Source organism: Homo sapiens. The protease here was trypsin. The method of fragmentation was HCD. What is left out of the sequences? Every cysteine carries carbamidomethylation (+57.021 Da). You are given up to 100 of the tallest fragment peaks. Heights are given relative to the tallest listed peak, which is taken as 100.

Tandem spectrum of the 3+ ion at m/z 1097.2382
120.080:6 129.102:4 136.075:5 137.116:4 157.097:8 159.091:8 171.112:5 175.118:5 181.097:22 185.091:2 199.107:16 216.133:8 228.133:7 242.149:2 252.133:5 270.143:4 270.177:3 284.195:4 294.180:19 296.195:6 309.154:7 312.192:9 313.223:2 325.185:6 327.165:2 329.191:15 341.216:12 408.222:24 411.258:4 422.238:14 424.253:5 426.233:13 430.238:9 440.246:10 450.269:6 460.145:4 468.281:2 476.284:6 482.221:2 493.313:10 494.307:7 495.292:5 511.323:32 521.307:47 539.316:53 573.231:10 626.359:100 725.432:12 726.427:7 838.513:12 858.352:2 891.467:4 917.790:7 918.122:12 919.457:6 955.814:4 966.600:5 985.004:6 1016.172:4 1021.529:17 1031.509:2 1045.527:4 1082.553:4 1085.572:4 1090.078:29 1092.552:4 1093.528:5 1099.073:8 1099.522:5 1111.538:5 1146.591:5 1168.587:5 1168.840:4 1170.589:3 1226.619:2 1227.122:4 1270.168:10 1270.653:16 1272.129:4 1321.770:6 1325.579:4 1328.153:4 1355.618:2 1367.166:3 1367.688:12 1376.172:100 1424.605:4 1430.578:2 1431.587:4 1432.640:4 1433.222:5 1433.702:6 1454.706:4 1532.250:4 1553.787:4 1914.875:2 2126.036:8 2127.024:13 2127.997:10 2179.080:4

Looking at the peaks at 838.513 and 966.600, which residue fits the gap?
Subtraction gives 128.087, which matches the residue mass of lysine (K) (128.095).

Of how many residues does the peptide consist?
Residues: 31.

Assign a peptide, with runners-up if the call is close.
VGAPTIPDSCLPLGMSQEDNQLKLVPVTPGR [90%]

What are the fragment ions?
1376.172 (y25²⁺), 626.359 (y6), 539.316 (b6), 521.307 (b6-H2O), 511.323 (a6), 1090.078 (y20²⁺), 408.222 (b5-H2O), 181.097 (int(PT-H2O)), 294.180 (int(PTI-H2O)), 1021.529 (y28³⁺), 199.107 (int(PT)), 329.191 (y3), 426.233 (b5), 1367.688 (y25-NH3²⁺), 838.513 (y8), 725.432 (y7), 573.231 (int(PDSCL)), 312.192 (int(PTI)), 430.238 (y4), 157.097 (b2), 228.133 (b3), 1321.770 (y12), 985.004 (y18²⁺), 296.195 (int(VPV)), 325.185 (b4), 171.112 (int(LG)), 1111.538 (b11), 966.600 (y9), 1093.528 (b11-H2O), 175.118 (y1), 252.133 (int(APT-H2O)), 270.143 (int(APT)), 460.145 (int(PDSC)), 129.102 (a2), 1367.166 (y25-H2O²⁺), 242.149 (int(QL)), 327.165 (int(GAPT))